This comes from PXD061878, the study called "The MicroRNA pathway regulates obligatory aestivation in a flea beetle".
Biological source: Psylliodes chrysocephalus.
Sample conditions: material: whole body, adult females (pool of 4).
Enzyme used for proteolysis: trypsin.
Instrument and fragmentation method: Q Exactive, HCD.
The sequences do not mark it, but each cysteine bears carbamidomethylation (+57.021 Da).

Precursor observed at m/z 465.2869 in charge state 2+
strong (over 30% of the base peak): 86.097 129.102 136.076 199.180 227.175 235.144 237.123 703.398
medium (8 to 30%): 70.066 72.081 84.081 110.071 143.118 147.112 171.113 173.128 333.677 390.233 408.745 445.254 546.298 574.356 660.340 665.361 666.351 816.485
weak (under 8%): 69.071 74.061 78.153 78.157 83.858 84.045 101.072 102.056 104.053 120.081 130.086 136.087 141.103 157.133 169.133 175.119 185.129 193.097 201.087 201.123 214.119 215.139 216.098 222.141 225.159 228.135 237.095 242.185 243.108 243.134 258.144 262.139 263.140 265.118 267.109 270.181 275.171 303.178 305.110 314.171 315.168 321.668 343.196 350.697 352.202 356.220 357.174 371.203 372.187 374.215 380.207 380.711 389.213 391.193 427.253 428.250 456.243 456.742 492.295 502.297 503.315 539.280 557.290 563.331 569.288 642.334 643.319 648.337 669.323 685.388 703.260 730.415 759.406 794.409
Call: ILEAIKDK (confidence 99%)
Modifications: none
Elemental formula: C42H76N10O13
Calculated mass: 928.5593 Da
Error: -0.1 ppm
Backbone bonds with an ion: 7 of 7
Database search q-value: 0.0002
Protein's organism: Psylliodes chrysocephalus
Observed mass: 928.559 Da
Residues whose order the peaks leave open: none
Matched peaks: imm E-H2O at 84.045; imm K-NH3 at 84.081; imm L/I at 86.097; imm E at 102.056; y1-H2O at 129.102; y1-NH3 at 130.086; y1 at 147.112; internal AI-CO at 157.133; internal AI at 185.129; a2 at 199.180; internal EA at 201.087; internal LE-CO at 215.139; b2 at 227.175; internal IK at 242.185; internal LE at 243.134; y2 at 262.139; internal LEA at 314.171; y6-H2O 2+ at 343.196; y6 2+ at 352.202; b3 at 356.220; y3 at 390.233; y7 2+ at 408.745; b4 at 427.253; internal AIKD at 428.250; y4 at 503.315; y5 at 574.356; y6-H2O at 685.388; y6 at 703.398; y7 at 816.485